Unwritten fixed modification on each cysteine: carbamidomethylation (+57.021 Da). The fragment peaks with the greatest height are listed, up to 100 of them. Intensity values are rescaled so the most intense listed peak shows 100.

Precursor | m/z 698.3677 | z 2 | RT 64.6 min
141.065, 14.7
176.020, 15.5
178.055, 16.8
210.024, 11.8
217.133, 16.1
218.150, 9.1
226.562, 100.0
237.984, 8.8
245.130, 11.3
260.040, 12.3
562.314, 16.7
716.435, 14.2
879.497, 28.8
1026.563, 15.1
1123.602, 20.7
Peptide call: GTNPFYNGTILAK
ID confidence: 90%
Close rivals: n/a
Formula: C64H98N16O19; Mass error: +1.0 ppm; Intensity explained: 38%; Precursor neutral mass: 1394.721 Da; Peptide ends: one end was not made by the enzyme; Residues the ladder does not order: G1-N3, N7-L11, A12-K13
Fragment matches: 879.497 y8; 1123.602 y10; 562.314 y10++; 1026.563 y9; 141.065 b2-H2O; 716.435 y7; 218.150 y2

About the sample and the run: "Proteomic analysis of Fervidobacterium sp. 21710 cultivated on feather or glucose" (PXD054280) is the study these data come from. The sample: organism: Fervidobacterium sp; strain: DSM 21710; genome: CP126500. Enzymatic digestion was performed using trypsin. Instrument | Orbitrap Exploris 480.